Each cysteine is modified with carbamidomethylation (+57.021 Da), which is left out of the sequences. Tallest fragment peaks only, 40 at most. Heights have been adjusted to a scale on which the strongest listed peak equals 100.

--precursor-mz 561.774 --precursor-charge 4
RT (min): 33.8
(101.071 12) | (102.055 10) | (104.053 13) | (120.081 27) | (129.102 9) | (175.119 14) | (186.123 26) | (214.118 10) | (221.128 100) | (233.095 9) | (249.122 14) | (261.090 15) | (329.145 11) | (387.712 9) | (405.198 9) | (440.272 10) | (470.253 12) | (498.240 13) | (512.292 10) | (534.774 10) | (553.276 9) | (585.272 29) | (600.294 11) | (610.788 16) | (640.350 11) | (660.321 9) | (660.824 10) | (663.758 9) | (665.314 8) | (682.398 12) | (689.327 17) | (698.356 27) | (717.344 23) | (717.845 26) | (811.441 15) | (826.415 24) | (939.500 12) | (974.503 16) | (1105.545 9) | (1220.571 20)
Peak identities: y1 +R at 175.119; y4 +HAN[Deamidated] at 498.240; y5 +S at 585.272; y6 +L at 698.356; y7 +Q at 826.415; y8 +I at 939.500; y8++ at 470.253; y9++ +E at 534.774; y10++ +M at 600.294; b2++ +KK at 129.102; b6 at 689.327; y7-NH3++ at 405.198; immonium Q at 101.071; immonium E at 102.055; immonium M at 104.053
Call: KKMEGDLNEMEIQLSHAN[Deamidated]R (0.95)
Mods: deamidation on N18; Explained intensity: 34%; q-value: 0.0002; Neutral mass: 2243.067 Da

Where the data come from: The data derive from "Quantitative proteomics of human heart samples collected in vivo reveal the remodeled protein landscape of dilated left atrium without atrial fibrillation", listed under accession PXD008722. The sample is from Homo sapiens. Experimental condition: material: right atrium biopsy; clinical group: mitral valve regurgitation; fraction: 12. For digestion, trypsin was used. For these measurements the instrument was Q Exactive and fragmentation was done by HCD.